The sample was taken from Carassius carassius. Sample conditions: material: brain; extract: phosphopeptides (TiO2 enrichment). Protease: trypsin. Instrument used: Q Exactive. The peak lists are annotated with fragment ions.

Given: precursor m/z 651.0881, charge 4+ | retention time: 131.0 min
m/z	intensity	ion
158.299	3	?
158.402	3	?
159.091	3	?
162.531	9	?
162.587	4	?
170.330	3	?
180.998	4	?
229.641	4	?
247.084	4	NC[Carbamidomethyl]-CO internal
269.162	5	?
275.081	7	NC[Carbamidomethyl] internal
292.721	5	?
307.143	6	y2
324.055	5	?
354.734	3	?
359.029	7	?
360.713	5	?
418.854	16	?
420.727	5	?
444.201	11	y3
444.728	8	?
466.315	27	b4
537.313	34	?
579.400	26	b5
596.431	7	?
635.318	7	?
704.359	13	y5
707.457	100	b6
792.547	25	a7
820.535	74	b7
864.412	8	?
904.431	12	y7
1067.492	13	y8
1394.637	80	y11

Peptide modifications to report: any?
Yes. Present: carbamidomethylation on C10 and carbamidomethylation on C20.

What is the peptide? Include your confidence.
RPLVLQLINC[Carbamidomethyl]PTEYAEFLHC[Carbamidomethyl]K [very strong]

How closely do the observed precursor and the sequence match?
The computed m/z is 651.0884; the error is therefore -0.4 ppm.

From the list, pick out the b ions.
b4, b5, b6 and b7.

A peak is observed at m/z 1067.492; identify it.
The peak at m/z 1067.492 is the ion y8, which here means the last 8 residues (YAEFLHCK), charge 1+.